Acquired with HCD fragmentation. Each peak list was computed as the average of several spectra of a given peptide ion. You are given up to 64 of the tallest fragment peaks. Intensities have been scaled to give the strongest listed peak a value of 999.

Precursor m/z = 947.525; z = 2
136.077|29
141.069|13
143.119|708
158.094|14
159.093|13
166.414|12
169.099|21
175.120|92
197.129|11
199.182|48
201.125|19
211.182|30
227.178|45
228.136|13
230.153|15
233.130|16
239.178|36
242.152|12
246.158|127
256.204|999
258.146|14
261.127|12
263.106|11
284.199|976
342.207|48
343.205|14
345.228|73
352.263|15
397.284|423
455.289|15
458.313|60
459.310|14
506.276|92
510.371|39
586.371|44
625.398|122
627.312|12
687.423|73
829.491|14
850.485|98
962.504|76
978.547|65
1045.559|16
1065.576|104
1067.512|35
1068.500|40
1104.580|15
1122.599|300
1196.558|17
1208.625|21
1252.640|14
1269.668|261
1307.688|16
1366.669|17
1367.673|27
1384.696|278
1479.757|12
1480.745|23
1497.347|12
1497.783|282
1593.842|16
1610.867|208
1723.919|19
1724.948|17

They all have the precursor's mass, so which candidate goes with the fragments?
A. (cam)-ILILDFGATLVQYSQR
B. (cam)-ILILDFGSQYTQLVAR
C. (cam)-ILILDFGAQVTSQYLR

B. How many b and y ions match? 13 for A, 19 for B and 13 for C.

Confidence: high, 99%
Fragment matches: 175.120 y1 | 246.158 y2 | 345.228 y3 | 458.313 y4 | 586.371 y5 | 687.423 y6 | 850.485 y7 | 978.547 y8 | 1065.576 y9 | 1122.599 y10 | 1269.668 y11 | 1384.696 y12 | 1497.783 y13 | 1610.867 y14 | 284.199 b2 | 397.284 b3 | 510.371 b4 | 625.398 b5 | 829.491 b7 | 158.094 y1-NH3 | 1104.580 y10-H2O | 1252.640 y11-NH3 | 1367.673 y12-NH3 | 1480.745 y13-NH3 | 1593.842 y14-NH3 | 143.119 a1 | 256.204 a2 | 199.182 int. LI-CO | 227.178 int. LI | 242.152 int. QL | 263.106 int. DF | 342.207 int. ILD | 343.205 int. TQL | 455.289 int. LILD | 136.077 immonium Y | 459.310 y4 iso1